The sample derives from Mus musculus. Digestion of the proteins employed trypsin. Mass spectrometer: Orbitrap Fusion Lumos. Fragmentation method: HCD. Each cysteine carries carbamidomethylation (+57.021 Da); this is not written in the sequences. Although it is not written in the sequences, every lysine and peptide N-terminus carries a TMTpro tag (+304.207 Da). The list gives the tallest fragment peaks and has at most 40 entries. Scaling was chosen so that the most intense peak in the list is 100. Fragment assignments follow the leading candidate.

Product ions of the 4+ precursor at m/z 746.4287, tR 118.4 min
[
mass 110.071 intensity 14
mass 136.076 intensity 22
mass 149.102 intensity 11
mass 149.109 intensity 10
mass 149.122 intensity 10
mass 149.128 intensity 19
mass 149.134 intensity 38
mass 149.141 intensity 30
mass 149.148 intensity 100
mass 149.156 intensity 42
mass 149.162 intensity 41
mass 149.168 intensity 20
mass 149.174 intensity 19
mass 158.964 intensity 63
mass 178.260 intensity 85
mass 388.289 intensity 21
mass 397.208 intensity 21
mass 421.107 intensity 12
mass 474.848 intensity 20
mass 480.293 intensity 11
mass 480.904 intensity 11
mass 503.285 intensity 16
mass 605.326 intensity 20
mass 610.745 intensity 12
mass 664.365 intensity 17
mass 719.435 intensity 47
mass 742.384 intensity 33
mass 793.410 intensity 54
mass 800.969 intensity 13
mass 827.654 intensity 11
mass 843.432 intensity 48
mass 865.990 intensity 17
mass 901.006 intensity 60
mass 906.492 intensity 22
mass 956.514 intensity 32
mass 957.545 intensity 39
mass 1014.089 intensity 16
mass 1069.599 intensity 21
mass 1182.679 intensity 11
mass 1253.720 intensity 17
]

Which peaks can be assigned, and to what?
605.326: y(5), 742.384: y(6) +H, 843.432: y(7) +T, 956.514: y(8) +L, 1069.599: y(9) +L, 1182.679: y(10) +L, 1253.720: y(11) +A, 664.365: b(3) +MVE, 793.410: b(4) +E, 906.492: b(5) +I, 719.435: b(7)++ +VK, 800.969: b(8)++ +Y, 901.006: b(10)++ +EA, 957.545: b(11)++ +L, 1014.089: b(12)++ +L, 110.071: H immonium, 136.076: Y immonium

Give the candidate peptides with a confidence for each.
MVEEIVKYEALLLTHETSIR (secure)